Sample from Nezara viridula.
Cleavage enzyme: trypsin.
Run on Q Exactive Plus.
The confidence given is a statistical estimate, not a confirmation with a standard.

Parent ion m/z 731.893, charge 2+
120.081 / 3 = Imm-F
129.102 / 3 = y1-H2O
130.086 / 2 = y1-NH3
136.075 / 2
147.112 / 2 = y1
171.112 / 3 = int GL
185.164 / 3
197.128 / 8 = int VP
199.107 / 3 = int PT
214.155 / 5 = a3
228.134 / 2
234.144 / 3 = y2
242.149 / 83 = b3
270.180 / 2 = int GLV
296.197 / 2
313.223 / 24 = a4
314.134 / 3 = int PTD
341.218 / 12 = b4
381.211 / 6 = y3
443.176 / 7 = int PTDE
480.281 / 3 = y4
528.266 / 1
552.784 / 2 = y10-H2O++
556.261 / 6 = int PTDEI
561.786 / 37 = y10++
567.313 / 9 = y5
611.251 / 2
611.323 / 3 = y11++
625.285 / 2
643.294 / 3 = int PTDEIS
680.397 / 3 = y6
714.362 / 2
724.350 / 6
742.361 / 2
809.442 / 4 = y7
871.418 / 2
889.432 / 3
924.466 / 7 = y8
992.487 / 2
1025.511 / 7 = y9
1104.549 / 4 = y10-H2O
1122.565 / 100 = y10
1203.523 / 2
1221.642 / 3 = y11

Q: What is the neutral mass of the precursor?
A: It comes to 1461.771 Da, via (m/z − 1.00728) × 2.

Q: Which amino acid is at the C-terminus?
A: Lysine (K)

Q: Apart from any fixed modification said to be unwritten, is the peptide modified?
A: Modifications to report: none.

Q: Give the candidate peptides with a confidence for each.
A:
1. AGLVPTDEISVFSK: 99%